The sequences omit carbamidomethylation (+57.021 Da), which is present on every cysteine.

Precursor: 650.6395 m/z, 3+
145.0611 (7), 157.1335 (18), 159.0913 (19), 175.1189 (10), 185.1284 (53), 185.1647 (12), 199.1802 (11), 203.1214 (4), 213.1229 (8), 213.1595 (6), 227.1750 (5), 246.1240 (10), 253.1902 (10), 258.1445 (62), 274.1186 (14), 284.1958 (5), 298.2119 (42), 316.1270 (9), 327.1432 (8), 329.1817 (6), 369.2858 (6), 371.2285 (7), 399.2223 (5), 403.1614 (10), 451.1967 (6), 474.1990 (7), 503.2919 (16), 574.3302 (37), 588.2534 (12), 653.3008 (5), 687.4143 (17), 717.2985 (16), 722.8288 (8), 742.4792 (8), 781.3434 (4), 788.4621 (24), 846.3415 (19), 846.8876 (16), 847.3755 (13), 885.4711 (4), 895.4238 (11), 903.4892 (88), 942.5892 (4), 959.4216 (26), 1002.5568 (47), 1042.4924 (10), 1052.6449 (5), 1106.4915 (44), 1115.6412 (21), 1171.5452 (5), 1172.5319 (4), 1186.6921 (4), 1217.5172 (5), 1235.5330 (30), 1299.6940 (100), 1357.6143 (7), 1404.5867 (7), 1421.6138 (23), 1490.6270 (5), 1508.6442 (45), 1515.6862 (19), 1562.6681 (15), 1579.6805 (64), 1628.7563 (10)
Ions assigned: 175.1189 [y1]; 451.1967 [y3]; 588.2534 [y4]; 717.2985 [y5]; 846.3415 [y6]; 959.4216 [y7]; 1106.4915 [y8]; 1235.5330 [y9]; 1421.6138 [y10]; 1508.6442 [y11]; 1579.6805 [y12]; 846.8876 [y13^2+]; 145.0611 [b2]; 258.1445 [b3]; 371.2285 [b4]; 653.3008 [y5-CH4SO]; 895.4238 [y7-CH4SO]; 1042.4924 [y8-CH4SO]; 1217.5172 [y9-H2O]; 1357.6143 [y10-CH4SO]; 1404.5867 [y10-NH3]; 1490.6270 [y11-H2O]; 1515.6862 [y12-CH4SO]; 1562.6681 [y12-NH3]; 781.3434 [y12-H2O^2+]; 284.1958 [int. GLL]; 298.2119 [int. LLA]; 403.1614 [int. SWE]; 474.1990 [int. ASWE]; 159.0913 [immonium W]
Proposed peptide: SGLLASWEFLEEHM[Oxidation]ER
How sure: firm
Molecular formula: C86H128N22O28S | Monoisotopic mass: 1948.8989 Da | Precursor mass error: -1.1 ppm | Share of listed intensity explained: 48% | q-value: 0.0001 | Species: Arabidopsis thaliana | Order not fixed by the main ion series: S1-G2, M14-E15

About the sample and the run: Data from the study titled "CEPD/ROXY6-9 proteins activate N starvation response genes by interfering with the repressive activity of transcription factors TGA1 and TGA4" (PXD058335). In terms of species, the sample is from Arabidopsis thaliana. Sample details: strain: Col-0; material: root; treatment: biotin 150 µM, 1 h; extract: streptavidin pull-down of biotinylated proteins. The protease used was trypsin. Data were collected on Q Exactive HF. Peaks come from MaxQuant's processed lists, in which most multiply charged fragments are given as 1+.